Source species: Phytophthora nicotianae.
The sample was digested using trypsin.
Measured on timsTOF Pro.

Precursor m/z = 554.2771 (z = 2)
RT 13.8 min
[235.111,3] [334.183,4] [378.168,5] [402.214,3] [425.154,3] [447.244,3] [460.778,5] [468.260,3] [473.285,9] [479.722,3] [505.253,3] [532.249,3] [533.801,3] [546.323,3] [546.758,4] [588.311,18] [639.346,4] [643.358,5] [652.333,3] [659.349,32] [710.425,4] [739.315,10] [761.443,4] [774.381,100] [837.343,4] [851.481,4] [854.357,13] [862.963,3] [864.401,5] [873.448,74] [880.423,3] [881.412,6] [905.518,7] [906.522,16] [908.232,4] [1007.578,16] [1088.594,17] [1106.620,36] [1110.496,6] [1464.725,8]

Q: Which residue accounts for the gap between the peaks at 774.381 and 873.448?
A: The step is 99.067; valine (V) has residue mass 99.068 and matches it.

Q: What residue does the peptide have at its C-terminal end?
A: It is arginine (R).

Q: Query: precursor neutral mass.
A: M = (m/z − 1.00728) × 2 = 1106.540 Da.

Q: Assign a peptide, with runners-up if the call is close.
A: AYVDADGQIR
Est. probability: 0.99

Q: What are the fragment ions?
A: 473.285 [y4]; 588.311 [y5]; 659.349 [y6]; 774.381 [y7]; 873.448 [y8]; 235.111 [b2]; 334.183 [b3]; 378.168 [int(YVD)]

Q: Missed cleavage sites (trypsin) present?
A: There are none.

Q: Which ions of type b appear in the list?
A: b2 and b3.